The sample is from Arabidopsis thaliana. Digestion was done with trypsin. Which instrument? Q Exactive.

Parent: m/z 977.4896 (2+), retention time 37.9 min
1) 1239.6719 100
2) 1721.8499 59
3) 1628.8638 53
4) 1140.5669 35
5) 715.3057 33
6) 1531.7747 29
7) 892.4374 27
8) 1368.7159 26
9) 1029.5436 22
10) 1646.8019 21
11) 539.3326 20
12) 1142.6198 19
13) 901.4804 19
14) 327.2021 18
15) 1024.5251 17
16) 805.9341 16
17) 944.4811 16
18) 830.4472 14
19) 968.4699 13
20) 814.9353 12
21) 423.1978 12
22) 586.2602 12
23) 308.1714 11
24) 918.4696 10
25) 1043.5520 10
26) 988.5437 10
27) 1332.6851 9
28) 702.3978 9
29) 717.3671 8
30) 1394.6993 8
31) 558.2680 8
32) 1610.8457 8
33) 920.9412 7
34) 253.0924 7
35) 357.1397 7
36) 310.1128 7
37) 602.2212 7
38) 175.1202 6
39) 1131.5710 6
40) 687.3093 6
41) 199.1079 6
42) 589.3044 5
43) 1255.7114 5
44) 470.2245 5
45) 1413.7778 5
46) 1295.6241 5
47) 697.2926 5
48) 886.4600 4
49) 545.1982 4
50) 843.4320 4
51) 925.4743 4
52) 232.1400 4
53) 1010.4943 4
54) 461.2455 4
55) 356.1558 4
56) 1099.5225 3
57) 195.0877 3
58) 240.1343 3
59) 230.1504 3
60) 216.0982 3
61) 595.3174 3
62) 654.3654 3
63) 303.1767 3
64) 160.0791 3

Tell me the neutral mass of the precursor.
1952.965 Da. Working: subtract the proton mass 1.00728 from the m/z, then multiply by 2.

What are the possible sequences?
IGHDYEPVVTTFSGLYR
Probability correct: 99%
Also possible: none

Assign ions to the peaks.
175.1202 y1 | 195.0877 internal GH | 253.0924 internal HD | 308.1714 b3 | 310.1128 internal GHD | 423.1978 b4 | 545.1982 internal HDYE | 558.2680 a5 | 586.2602 b5 | 595.3174 y5 | 687.3093 a6 | 697.2926 b6-H2O | 715.3057 b6 | 843.4320 y7 | 892.4374 y15(2+) | 920.9412 y16(2+) | 944.4811 y8 | 1010.4943 b9 | 1043.5520 y9 | 1142.6198 y10 | 1239.6719 y11 | 1368.7159 y12 | 1531.7747 y13 | 1646.8019 y14

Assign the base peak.
Peak m/z 1239.6719 -> y11: the last 11 residues (PVVTTFSGLYR), charge 1+.